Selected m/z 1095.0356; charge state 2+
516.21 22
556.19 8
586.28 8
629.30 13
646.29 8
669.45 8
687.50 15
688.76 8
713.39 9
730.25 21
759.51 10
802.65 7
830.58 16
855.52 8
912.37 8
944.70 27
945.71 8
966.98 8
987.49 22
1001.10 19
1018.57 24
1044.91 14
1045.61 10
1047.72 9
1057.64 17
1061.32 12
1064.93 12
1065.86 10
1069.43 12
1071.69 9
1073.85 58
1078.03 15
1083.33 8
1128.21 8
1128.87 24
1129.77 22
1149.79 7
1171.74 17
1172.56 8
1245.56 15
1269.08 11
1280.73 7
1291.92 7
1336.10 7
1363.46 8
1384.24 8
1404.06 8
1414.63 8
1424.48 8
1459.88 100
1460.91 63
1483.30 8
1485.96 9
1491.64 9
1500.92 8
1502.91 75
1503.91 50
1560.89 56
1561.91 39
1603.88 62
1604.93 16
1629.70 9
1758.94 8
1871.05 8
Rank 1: [Carbamyl]-GANDDITPAYALNALEQIEK (75%)
Assignments: 516.21 b5 | 629.30 b6 | 646.29 y5 | 713.39 b7-NH3 | 730.25 b7 | 759.51 y6 | 830.58 y7 | 944.70 y8 | 945.71 y8 M+1 | 1057.64 y9 | 1061.32 b10 | 1128.87 y10 | 1245.56 b12 | 1291.92 y11 | 1459.88 y13 | 1460.91 y13 M+1 | 1560.89 y14 | 1561.91 y14 M+1

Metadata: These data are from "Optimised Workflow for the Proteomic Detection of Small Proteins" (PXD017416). Origin (species): Bacillus subtilis subsp. subtilis str. 168. Recorded for this sample: strain: 168 trp+; material: cells; extract: Lys-C digest; method: LTQ Orbitrap Elite, CID. Fragmentation type: CID. Low-resolution MS/MS; allow 0.5 m/z on fragment masses.